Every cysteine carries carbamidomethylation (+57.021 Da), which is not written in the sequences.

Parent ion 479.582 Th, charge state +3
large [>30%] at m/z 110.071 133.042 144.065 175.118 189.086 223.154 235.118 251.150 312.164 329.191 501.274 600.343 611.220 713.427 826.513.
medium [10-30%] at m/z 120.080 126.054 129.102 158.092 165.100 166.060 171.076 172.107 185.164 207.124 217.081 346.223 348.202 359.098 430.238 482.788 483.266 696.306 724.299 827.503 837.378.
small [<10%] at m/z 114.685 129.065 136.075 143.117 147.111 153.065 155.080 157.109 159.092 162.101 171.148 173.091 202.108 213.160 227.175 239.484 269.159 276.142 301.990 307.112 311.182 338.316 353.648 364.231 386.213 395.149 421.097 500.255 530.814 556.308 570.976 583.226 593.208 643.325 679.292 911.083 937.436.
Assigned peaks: y1 175.118; y3 329.191; y3^2 165.100; y4 430.238; y5 501.274; y6 600.343; y1-H2O 157.109; y1-NH3 158.092; y3-H2O 311.182; y3-NH3 312.164; y5-H2O 483.266; int PHI 348.202; int CPH 395.149; immonium H 110.071; immonium C(cam) 133.042
Best match: ETCPHIVVATPGR (75%) / ETCPHVIVATPGR (15%)
Observed mass: 1435.724 Da

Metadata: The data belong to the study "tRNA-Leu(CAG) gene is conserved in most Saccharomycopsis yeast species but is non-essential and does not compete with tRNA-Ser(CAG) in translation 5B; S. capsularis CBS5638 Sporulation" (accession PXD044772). The sample comes from Saccharomycopsis capsularis. Recorded for this sample: strain: CBS5638; material: cells; treatment: sporulation; time: 24 days; medium: YM agar. Protein cleavage by trypsin. Tandem mass spectra were obtained on Q Exactive. Note that fragments of known charge are reported as if singly charged.